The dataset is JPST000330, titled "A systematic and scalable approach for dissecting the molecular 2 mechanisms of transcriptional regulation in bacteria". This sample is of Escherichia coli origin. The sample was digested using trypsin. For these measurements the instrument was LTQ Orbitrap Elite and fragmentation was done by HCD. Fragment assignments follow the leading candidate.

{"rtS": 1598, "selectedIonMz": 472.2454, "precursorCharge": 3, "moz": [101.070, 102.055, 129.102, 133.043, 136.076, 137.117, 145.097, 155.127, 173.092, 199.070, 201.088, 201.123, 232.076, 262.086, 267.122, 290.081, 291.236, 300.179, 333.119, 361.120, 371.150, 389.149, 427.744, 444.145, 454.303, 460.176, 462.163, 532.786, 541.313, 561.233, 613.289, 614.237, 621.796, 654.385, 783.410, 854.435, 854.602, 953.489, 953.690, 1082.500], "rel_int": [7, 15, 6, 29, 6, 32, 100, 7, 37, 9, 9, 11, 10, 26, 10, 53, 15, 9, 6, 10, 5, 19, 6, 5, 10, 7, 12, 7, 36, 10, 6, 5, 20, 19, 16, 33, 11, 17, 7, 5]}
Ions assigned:
| m/z | ion |
|---|---|
| 155.127 | y1 +K(+8.01) |
| 291.236 | y2 +K(+8.01) |
| 454.303 | y3 +Y |
| 427.744 | y7²⁺ |
| 173.092 | b2 +TA |
| 333.119 | b3 +C(+57.02) |
| 462.163 | b4 +E |
| 561.233 | b5 +V |
| 137.117 | y1-H2O |
| 444.145 | b4-H2O |
| 621.796 | b11-H2O²⁺ |
| 145.097 | a2 |
| 201.088 | AE internal |
| 201.123 | IS internal |
| 232.076 | AC(+57.02) internal |
| 262.086 | C(+57.02)E-CO internal |
| 290.081 | C(+57.02)E internal |
| 300.179 | YK(+8.01) internal |
| 361.120 | AC(+57.02)E internal |
| 389.149 | C(+57.02)EV internal |
| 102.055 | immonium E |
| 133.043 | immonium C(cam) |
| 136.076 | immonium Y |
Best match: TAC(+57.02)EVAEISYK(+8.01)K(+8.01) (very strong, 99%)
Chemical formula: C48[13C]12H99N11[15N]4O21S; Cleavages seen: 7 of 11; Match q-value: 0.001; Species: Escherichia coli; Residues the ladder does not order: T1-A2, A6-S9